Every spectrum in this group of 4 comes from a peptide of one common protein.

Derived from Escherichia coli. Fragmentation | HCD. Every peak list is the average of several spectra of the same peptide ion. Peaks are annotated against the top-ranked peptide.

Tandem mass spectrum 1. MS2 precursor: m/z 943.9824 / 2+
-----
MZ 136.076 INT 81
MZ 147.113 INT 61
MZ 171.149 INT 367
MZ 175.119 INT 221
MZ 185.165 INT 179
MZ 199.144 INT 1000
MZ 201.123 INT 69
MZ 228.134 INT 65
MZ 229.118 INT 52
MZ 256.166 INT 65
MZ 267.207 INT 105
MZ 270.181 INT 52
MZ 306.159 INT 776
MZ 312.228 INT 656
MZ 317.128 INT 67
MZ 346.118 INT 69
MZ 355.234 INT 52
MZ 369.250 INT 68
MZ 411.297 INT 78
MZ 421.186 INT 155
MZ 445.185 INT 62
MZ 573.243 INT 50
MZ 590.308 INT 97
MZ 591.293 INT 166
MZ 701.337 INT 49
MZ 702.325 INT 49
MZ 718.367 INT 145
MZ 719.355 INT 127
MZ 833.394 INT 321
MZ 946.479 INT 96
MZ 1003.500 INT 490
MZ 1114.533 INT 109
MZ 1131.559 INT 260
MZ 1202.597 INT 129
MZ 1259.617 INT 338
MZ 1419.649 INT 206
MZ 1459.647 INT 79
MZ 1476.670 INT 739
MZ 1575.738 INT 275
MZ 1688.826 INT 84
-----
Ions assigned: a2 (171.149) | y1 (175.119) | b2 (199.144) | LN[Deamidated]-28 internal (201.123) | LN internal (228.134) | LN[Deamidated] internal (229.118) | IVG internal (270.181) | y2 (306.159) | b3 (312.228) | VGC[Carbamidomethyl] internal (317.128) | GC[Carbamidomethyl]GA internal (346.118) | VIVG internal (369.250) | b4 (411.297) | y3 (421.186) | y5 (591.293) | y6-17 (702.325) | y6 (719.355) | y7 (833.394) | y8 (946.479) | y9 (1003.500) | y10-17 (1114.533) | y10 (1131.559) | y11 (1202.597) | y12 (1259.617) | y13 (1419.649) | y14-17 (1459.647) | y14 (1476.670) | y15 (1575.738) | y16 (1688.826)
Best match: VVIVGC[Carbamidomethyl]GAQGLNQGLN[Deamidated]MR
Match probability: 0.99

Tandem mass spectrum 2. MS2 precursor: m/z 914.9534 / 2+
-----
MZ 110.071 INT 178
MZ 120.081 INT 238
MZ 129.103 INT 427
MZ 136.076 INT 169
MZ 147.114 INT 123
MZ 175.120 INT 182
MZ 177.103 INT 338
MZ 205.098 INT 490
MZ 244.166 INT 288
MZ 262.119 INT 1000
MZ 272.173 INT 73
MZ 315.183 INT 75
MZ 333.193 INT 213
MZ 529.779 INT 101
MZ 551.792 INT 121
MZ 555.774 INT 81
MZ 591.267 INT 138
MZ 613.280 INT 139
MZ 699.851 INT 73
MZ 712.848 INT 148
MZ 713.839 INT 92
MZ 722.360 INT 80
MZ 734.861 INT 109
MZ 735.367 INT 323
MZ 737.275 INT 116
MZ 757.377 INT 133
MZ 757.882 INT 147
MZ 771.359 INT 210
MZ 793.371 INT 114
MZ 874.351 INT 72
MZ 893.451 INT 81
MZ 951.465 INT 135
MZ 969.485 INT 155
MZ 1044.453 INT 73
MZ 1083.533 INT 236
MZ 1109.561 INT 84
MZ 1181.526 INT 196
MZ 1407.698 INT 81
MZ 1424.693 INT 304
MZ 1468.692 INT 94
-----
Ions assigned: immonium H (110.071) | immonium F (120.081) | y1-18 (129.103) | y1 (147.114) | a2 (177.103) | b2 (205.098) | y2 (244.166) | b3 (262.119) | y13^2 (734.861) | y6 (737.275) | b15^2 (793.371) | y7 (874.351) | y9 (1044.453) | y13 (1468.692)
Best match: GFGVPTLIAVHPENDPK, carrying a potassium ion in place of a proton (+37.956 Da) at an undetermined site
Match probability: 0.99

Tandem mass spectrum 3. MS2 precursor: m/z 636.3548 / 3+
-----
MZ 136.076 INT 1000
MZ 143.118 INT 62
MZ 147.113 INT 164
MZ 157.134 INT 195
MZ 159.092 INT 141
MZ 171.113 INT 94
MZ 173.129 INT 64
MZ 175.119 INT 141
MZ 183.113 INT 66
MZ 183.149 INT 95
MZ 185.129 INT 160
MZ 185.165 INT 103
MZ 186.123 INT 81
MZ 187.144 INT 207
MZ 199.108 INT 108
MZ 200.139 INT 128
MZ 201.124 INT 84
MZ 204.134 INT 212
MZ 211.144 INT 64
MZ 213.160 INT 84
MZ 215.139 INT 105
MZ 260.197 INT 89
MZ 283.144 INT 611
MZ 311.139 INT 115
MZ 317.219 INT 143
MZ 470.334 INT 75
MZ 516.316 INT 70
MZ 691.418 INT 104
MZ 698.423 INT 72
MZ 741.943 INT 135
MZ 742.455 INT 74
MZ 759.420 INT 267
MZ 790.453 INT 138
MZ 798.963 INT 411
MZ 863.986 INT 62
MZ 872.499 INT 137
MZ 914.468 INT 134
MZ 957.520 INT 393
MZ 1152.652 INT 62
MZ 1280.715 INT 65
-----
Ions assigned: immonium Y (136.076) | LG-28 internal (143.118) | y1 (147.113) | LA-28 internal (157.134) | LG internal (171.113) | LA internal (185.129) | y2-18 (186.123) | TL-28 internal (187.144) | y2 (204.134) | TL internal (215.139) | a2 (283.144) | b2 (311.139) | y3 (317.219) | y5 (516.316) | y12^2 (691.418) | y13^2 (741.943) | y13^2+i (742.455) | y14-17^2 (790.453) | y14^2 (798.963) | y15-17^2 (863.986) | y15^2 (872.499)
Best match: YFNTLNLRQQLAQLGK
Match probability: 0.99

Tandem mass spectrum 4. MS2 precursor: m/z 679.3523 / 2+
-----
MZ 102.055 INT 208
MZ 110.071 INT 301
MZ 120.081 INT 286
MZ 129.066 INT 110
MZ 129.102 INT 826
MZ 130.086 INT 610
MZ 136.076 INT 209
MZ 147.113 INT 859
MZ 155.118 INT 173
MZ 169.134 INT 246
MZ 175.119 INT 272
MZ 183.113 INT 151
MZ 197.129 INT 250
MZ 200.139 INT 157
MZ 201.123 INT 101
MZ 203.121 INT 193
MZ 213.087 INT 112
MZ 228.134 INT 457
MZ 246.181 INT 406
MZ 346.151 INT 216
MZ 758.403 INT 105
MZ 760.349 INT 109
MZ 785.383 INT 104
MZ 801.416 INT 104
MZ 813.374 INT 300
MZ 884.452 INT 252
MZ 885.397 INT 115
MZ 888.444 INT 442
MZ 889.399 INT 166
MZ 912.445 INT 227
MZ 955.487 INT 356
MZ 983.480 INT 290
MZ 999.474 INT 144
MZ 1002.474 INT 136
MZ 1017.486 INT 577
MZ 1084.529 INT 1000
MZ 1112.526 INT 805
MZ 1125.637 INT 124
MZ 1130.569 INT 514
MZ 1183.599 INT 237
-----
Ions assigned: immonium E (102.055) | immonium F (120.081) | b2 (129.066) | y1-18 (129.102) | y1-17 (130.086) | y1 (147.113) | a3 (200.139) | b3 (228.134) | y2 (246.181) | y7 (801.416) | y8 (888.444) | y9-18 (999.474) | y9 (1017.486) | a11 (1084.529) | b11 (1112.526) | y10 (1130.569)
Best match: AGVLESSFVAEVK, carrying a sodium ion in place of a proton (+21.982 Da) at an undetermined site
Match probability: 0.99

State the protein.
Ketol-acid reductoisomerase (NADP(+)) (ilvC, P05793).

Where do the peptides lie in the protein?
YFNTLNLRQQLAQLGK (4-19), VVIVGCGAQGLNQGLNMR (40-57), GFGVPTLIAVHPENDPK (168-184), AGVLESSFVAEVK (203-215).

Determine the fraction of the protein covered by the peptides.
Sequence coverage is 13% (64 of 491 residues).